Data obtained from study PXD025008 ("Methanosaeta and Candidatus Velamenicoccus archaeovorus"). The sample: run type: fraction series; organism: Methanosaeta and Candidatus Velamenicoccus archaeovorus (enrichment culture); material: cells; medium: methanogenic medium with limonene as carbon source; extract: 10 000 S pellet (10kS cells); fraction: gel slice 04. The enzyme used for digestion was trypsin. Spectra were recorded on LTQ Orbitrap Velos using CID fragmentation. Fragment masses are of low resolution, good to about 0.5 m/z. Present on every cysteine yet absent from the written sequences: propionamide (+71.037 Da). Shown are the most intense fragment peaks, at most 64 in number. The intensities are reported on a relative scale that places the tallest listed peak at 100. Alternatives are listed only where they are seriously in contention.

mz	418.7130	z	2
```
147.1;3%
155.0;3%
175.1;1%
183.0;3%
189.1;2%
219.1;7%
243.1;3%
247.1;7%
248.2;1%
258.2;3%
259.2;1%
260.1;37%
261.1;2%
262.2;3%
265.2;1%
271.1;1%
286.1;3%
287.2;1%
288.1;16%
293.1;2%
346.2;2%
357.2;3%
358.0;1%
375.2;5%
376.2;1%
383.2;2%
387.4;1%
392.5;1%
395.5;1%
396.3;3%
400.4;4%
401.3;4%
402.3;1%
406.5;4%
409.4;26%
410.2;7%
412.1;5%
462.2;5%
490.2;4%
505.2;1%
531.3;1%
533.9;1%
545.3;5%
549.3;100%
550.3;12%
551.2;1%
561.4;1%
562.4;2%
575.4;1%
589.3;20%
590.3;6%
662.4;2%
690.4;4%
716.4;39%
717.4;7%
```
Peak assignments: 262.2 y2 | 549.3 y5 | 662.4 y6 | 288.1 b2 | 690.4 b6 | 260.1 a2 | 409.4 p-H2O^2 | 550.3 y5+i
Top hit: CISSLDK
Match probability: 0.99
Lower-ranked matches: none found
Elemental formula: C34H61N9O13S
Calculated monoisotopic mass: 835.4110 Da
Explained intensity: 52%
Order not shown by the fragments: S3-L5